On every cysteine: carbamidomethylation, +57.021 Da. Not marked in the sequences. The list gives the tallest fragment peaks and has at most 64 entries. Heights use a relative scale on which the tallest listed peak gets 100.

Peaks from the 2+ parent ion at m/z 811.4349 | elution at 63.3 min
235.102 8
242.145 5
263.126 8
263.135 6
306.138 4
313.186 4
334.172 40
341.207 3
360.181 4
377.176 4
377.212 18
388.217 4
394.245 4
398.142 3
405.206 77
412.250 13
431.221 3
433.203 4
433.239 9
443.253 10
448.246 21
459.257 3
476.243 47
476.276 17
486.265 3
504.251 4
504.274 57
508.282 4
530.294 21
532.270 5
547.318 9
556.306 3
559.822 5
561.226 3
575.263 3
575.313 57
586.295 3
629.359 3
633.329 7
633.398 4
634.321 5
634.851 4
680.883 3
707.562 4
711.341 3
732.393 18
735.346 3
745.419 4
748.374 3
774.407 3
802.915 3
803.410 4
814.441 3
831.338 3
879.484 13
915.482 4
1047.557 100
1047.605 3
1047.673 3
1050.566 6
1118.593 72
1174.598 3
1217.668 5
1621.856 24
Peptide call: VYAAVAPAFVGQFGPK
Chance of being right: 99%
Mods: none
Elemental formula: C79H116N18O19
Theoretical neutral mass: 1620.8664 Da
Error: -6.9 ppm
Neutral mass: 1620.855 Da
Order taken from the database: V1-Y2, P7-A8, G11-Q12, F13-K16
Peak annotations: b2 263.135 | internal AAVA 313.186 | b3 334.172 | a4 377.212 | b4 405.206 | y4-NH3 431.221 | y4 448.246 | b5-H2O 486.265 | b5 504.274 | a6 547.318 | b6 575.313 | y6 633.329 | y7 732.393 | parent-NH3++ 802.915 | parent-NH3++ isotope 803.410 | y8 879.484 | y10 1047.557 | y11 1118.593 | b12 1174.598 | y12 1217.668 | parent 1621.856

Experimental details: Enzymatic digestion was performed using trypsin.